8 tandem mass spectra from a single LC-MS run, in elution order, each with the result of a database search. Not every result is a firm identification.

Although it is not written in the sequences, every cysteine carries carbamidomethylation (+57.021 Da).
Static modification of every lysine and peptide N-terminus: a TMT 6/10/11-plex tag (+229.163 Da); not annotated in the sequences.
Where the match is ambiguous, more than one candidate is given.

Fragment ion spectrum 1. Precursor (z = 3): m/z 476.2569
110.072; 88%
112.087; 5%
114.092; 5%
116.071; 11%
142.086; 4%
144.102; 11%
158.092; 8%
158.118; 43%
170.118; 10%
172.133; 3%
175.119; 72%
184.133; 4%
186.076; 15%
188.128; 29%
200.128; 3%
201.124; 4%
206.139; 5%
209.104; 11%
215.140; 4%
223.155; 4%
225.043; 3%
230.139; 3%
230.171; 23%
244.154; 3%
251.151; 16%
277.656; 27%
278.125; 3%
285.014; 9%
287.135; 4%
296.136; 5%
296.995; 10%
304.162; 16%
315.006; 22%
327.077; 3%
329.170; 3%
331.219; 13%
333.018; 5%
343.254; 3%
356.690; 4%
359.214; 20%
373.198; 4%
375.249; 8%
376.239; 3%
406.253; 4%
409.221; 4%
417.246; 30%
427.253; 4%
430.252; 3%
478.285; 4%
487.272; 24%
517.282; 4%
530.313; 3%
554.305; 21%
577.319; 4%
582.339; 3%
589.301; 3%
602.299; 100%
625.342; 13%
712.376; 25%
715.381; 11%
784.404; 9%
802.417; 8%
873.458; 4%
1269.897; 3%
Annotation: 110.072 Imm-H; 112.087 Imm-R-NH3; 158.092 y(1)-NH3; 175.119 y(1); 201.124 internal-LS; 209.104 internal-AH; 223.155 internal-HL-CO; 230.171 whole tag; 251.151 internal-HL; 277.656 y(4)^2; 278.125 internal-SAH-H2O; 287.135 y(2)-NH3; 296.136 internal-SAH; 304.162 y(2); 331.219 a(1); 356.690 y(6)^2; 359.214 b(1); 409.221 internal-LSAH; 417.246 y(3); 487.272 b(2); 554.305 y(4); 602.299 b(3); 625.342 y(5); 712.376 y(6); 715.381 b(4); 784.404 b(5)-H2O; 802.417 b(5); 873.458 b(6)
Hits: {"EQDLSAHLER": "likely, 75%", "something else": "unlikely, 25%"}

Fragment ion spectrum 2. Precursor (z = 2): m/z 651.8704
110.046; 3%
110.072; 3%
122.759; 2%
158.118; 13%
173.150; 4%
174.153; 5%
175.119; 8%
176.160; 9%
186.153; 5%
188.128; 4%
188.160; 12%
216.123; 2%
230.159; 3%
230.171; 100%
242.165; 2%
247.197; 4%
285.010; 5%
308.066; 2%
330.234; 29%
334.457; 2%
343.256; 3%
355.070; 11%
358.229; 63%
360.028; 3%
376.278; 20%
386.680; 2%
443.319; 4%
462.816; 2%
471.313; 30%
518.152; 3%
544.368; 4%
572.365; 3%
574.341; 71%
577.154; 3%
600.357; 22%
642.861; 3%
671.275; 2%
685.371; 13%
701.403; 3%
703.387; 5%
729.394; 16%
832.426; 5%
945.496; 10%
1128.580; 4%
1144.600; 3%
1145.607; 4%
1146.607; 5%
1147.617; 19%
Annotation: 230.171 whole tag; 330.234 a(1); 358.229 b(1); 376.278 y(1); 443.319 a(2); 471.313 b(2); 572.365 a(3); 574.341 y(3); 600.357 b(3); 642.861 p-H2O^2; 685.371 y(4)-H2O; 701.403 a(4); 703.387 y(4); 729.394 b(4); 832.426 y(5)
Hits: {"QLEEES(-h2o)K": "likely, 65%", "QLEEE(-h2o)SK": "unlikely, 25%"}

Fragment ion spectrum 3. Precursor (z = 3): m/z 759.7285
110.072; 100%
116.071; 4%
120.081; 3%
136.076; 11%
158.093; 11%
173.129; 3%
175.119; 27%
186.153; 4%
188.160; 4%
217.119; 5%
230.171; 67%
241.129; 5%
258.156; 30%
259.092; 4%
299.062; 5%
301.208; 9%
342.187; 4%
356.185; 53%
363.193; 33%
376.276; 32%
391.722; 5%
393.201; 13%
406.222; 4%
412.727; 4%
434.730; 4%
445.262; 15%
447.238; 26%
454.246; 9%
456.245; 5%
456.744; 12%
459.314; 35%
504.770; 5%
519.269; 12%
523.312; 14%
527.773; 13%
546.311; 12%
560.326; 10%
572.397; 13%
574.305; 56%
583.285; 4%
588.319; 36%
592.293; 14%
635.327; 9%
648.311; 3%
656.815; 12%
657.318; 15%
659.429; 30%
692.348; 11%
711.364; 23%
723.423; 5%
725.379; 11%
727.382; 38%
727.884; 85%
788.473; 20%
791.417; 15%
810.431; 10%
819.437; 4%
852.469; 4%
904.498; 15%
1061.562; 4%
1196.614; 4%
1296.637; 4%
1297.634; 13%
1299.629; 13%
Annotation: 110.072 Imm-H; 230.171 whole tag; 301.208 b(1); 356.185 b(5)^2; 376.276 y(1); 445.262 b(3); 447.238 b(7)-H2O^2; 456.245 b(7)^2; 459.314 y(2)-CH4SO; 523.312 y(2); 527.773 b(8)^2; 546.311 a(4); 572.397 y(3)-CH4SO; 574.305 b(4); 583.285 b(9)-H2O^2; 592.293 b(9)^2; 656.815 b(10)^2; 657.318 b(10)^2 13C; 659.429 y(4)-CH4SO; 711.364 b(5); 723.423 y(4); 788.473 y(5)-CH4SO; 810.431 b(6); 852.469 y(5)
Hits: {"ASGEHVTE(me)EEIESLM(ox)K": "probable, 85%", "something else": "unlikely, 15%"}

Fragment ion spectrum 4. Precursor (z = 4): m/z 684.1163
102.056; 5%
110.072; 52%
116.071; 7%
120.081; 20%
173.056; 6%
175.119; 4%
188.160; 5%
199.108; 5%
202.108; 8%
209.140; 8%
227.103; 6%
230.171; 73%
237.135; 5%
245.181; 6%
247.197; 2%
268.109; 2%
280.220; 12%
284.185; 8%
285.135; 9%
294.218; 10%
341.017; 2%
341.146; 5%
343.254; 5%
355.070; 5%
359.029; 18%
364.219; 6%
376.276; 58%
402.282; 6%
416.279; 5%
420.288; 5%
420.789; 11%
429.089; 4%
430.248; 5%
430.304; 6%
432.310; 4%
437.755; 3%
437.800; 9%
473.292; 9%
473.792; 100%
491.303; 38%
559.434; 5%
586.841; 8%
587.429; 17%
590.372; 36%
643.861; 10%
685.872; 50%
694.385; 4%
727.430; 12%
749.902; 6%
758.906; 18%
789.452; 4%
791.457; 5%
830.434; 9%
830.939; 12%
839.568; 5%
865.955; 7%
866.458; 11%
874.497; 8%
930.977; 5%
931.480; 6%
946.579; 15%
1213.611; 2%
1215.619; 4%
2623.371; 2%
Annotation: 102.056 Imm-E; 110.072 Imm-H; 120.081 Imm-F; 199.108 internal-PE-CO; 209.140 internal-HV-CO; 227.103 internal-PE; 230.171 whole tag; 237.135 internal-HV; 285.135 internal-FH; 294.218 b(1)^2; 341.146 internal-PEN; 364.219 y(4)^2; 376.276 y(1); 416.279 b(3)^2; 437.755 y(5)^2; 473.292 y(2)-H2O; 473.792 b(4)^2; 491.303 y(2); 559.434 a(1); 586.841 b(6)^2; 587.429 b(1); 590.372 y(3); 643.861 b(7)^2; 685.872 b(8)-NH3^2; 694.385 b(8)^2; 727.430 y(4); 749.902 b(9)-H2O^2; 758.906 b(9)^2; 830.434 b(10)^2; 830.939 b(10)^2 13C; 865.955 b(11)^2; 866.458 b(11)^2 13C; 874.497 y(5); 946.579 b(4)
Hits: {"KPFDPENTEE(me)AEFHVDK": "probable, 85%", "something else": "unlikely, 15%"}

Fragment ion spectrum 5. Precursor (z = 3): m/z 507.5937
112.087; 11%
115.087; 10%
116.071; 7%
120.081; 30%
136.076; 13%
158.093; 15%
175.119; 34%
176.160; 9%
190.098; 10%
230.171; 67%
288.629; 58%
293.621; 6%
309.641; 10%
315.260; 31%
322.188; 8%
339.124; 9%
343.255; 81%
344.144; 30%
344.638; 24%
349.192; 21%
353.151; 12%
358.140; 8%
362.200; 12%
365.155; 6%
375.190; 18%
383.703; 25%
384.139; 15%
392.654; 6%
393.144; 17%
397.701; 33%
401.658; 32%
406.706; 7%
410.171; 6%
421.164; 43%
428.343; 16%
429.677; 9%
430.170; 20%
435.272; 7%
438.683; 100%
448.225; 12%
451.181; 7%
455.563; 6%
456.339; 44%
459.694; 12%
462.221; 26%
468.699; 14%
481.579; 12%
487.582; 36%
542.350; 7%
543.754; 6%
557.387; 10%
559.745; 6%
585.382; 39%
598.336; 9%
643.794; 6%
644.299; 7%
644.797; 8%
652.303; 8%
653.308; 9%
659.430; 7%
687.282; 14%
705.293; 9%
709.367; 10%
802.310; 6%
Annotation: 112.087 Imm-R-NH3; 120.081 Imm-F; 136.076 Imm-Y; 158.093 y(1)-NH3; 175.119 y(1); 230.171 whole tag; 315.260 a(1); 322.188 y(2); 343.255 b(1); 428.343 a(2); 435.272 y(3); 456.339 b(2); 459.694 y(7)-H2O^2; 468.699 y(7)^2; 557.387 a(3); 585.382 b(3); 598.336 y(4)
Hits: {"LIEGNEYIFR with a calcium ion in place of two protons (+37.947 Da) (unlocalised)": "possible, 45%", "LLEGNEYIFR, carrying a calcium ion in place of two protons (+37.947 Da) at an undetermined site": "possible, 45%"}

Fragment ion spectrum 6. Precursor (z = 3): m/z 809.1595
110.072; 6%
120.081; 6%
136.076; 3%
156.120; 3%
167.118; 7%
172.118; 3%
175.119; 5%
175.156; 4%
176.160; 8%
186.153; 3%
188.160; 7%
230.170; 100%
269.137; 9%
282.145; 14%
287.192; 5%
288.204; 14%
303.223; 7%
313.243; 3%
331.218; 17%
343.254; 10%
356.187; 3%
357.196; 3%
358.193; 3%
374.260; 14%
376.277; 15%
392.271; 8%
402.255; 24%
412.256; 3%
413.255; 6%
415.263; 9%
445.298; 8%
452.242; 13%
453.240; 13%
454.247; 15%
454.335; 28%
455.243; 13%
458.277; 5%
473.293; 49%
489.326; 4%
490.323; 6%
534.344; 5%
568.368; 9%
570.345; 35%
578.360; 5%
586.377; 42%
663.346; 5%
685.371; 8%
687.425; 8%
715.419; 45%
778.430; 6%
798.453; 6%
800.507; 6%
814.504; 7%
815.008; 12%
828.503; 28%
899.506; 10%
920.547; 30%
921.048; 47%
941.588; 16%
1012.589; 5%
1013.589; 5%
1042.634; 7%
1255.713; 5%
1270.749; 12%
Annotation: 230.170 whole tag; 303.223 a(1); 331.218 b(1); 374.260 a(2); 376.277 y(1); 402.255 b(2); 445.298 a(3); 473.293 b(3); 489.326 y(2); 568.368 b(4)-H2O; 570.345 internal-DKP; 578.360 y(6)^2; 586.377 b(4); 685.371 internal-DKPD; 687.425 a(5); 715.419 b(5); 798.453 y(5); 800.507 a(6); 814.504 b(11)^2; 815.008 b(11)^2 13C; 828.503 b(6); 920.547 b(13)^2; 921.048 b(13)^2 13C; 941.588 b(7); 1042.634 b(8); 1270.749 b(10)
Hits: {"TAAIEIITLDKPDPP(ox)K": "likely, 70%", "something else": "unlikely, 30%"}

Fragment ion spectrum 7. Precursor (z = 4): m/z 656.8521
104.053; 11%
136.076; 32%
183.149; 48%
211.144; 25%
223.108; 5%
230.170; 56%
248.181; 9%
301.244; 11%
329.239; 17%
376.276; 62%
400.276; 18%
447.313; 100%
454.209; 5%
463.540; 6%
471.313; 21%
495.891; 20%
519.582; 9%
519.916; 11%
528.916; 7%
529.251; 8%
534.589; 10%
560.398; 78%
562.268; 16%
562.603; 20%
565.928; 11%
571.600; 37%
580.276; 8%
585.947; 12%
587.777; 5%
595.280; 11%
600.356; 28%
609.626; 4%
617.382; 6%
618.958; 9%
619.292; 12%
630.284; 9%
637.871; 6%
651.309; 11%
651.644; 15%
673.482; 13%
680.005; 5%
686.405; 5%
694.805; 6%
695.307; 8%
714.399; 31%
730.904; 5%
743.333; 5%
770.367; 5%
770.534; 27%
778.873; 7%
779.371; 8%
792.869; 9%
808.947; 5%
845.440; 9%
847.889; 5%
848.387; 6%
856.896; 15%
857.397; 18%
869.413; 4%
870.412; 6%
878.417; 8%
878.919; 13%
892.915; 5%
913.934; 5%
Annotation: 104.053 Imm-M; 136.076 Imm-Y; 183.149 internal-PI-CO; 211.144 internal-PI; 230.170 whole tag; 301.244 a(1); 329.239 b(1); 376.276 y(1); 400.276 b(2); 447.313 y(2); 471.313 b(3); 560.398 y(3); 600.356 b(4); 673.482 y(4); 686.405 a(5); 714.399 b(5); 730.904 y(12)^2; 770.534 y(5); 808.947 y(14)^2; 845.440 b(6)
Hits: {"VAAENMYGVGEPVQAAPIIAK with a calcium ion in place of two protons (+37.947 Da) (unlocalised)": "probable, 90%"}

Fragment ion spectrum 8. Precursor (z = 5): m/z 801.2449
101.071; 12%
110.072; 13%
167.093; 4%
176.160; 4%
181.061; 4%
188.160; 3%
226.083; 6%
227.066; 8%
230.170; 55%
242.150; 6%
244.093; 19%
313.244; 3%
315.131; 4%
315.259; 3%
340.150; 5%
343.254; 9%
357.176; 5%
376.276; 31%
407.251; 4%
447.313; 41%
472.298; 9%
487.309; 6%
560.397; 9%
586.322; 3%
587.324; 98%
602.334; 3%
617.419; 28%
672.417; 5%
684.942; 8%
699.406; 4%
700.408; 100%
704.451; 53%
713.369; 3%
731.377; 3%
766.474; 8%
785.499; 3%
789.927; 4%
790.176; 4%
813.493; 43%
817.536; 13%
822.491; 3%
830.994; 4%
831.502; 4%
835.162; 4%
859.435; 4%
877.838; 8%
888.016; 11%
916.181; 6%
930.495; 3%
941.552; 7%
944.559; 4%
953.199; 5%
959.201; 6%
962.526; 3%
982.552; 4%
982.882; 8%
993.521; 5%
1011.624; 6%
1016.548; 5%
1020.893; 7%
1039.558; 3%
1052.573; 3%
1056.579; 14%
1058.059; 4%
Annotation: 101.071 Imm-Q; 110.072 Imm-H; 230.170 whole tag; 242.150 internal-LQ; 244.093 internal-QD; 315.131 internal-QDA; 315.259 a(1); 343.254 b(1); 357.176 internal-LQD; 376.276 y(1); 447.313 y(2); 472.298 b(2); 487.309 internal-EK; 560.397 y(3); 587.324 b(3); 602.334 internal-DEK; 617.419 y(4); 672.417 a(4); 684.942 y(9)^2; 700.408 b(4); 704.451 y(5); 731.377 internal-DEKE; 766.474 y(10)^2; 785.499 a(5); 813.493 b(5); 817.536 y(6); 830.994 y(11)^2; 831.502 y(11)^2 13C; 835.162 y(16)^3; 888.016 y(12)^2; 941.552 b(6); 944.559 y(13)^2; 959.201 y(19)^3; 982.882 y(20)^3; 993.521 b(13)^2; 1011.624 y(8); 1039.558 b(7)-NH3; 1056.579 b(7)
Hits: {"LEDLLQDAQDEKEQ(deam)LNEYKGHLSGLAK": "possible, 60%", "LEDLLQDAQDEKEQLNEYKGHLSGLAK isolated at M+1": "unlikely, 15%", "LEDLLQDAQ(deam)DEKEQLNEYKGHLSGLAK": "unlikely, 15%"}

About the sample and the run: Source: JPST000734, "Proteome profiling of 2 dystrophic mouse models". Species: Mus musculus. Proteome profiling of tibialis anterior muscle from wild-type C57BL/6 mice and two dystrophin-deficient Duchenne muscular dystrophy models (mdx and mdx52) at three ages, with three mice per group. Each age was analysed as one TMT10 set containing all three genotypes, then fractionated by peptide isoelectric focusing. Sample details: strain: C57BL/6 background; material: tibialis anterior muscle; health: mixed: healthy and Duchenne muscular dystrophy models; time: 80 weeks of age; multiplexed genotypes: wild type, mdx, mdx52 (3 mice each); fraction: IEF fraction 51. Protease: trypsin. How were the spectra acquired? On Q Exactive, using HCD.